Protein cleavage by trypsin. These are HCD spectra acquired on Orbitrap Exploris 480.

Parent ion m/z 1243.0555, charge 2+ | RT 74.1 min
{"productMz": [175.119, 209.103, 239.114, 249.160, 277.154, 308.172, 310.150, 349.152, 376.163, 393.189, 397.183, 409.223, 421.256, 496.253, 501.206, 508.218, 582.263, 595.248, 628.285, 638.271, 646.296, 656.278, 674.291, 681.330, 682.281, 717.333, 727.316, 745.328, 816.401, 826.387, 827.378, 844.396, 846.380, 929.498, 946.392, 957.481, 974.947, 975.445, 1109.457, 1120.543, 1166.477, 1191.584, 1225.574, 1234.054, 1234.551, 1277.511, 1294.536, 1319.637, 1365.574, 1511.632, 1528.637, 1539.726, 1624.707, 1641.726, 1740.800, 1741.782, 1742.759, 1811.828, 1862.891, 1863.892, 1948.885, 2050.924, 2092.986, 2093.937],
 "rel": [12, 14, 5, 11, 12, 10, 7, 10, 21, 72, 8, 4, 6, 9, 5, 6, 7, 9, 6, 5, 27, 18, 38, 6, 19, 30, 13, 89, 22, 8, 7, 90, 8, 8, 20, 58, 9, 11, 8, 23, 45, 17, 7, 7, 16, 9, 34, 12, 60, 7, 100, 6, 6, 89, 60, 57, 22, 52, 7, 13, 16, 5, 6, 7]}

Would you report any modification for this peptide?
Yes. Modification entry: dioxidation on W20.

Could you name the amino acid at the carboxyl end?
R, that is, arginine.

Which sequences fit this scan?
YGQSTHAVIYAQGYTYSSDW[Dioxidation]R (high)

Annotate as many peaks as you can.
y_1 (175.12); internal-HA (209.10); internal-TH (239.11); internal-IY-CO (249.16); internal-IY (277.15); internal-HAV (308.17); internal-THA (310.15); b_3 (349.15); y_2-NH3 (376.16); y_2 (393.19); internal-STHA (397.18); internal-THAV (409.22); internal-HAVI (421.26); y_3 (508.22); y_4 (595.25); a_6 (646.30); b_6-H2O (656.28); b_6 (674.29); y_5 (682.28); a_7 (717.33); b_7-H2O (727.32); b_7 (745.33); a_8 (816.40); b_8-H2O (826.39); b_8 (844.40); y_7 (946.39); b_9 (957.48); y_16++ (974.95); y_16++ 13C (975.45); y_8 (1109.46); b_10 (1120.54); y_9 (1166.48); b_11 (1191.58); p-H2O++ (1234.05); p-NH3++ (1234.55); y_10-NH3 (1277.51); y_10 (1294.54); b_12 (1319.64); y_11 (1365.57); y_12 (1528.64); b_14 (1539.73); y_13-NH3 (1624.71); y_13 (1641.73); y_14 (1740.80); y_15 (1811.83); y_16 (1948.89)

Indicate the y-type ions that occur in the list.
y1, y2, y3, y4, y5, y7, y8, y9, y10, y11, y12, y13, y14, y15 and y16.

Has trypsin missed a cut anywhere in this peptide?
No missed cleavages.

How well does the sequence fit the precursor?
The m/z calculates to 1243.0564, so the error is -0.7 ppm.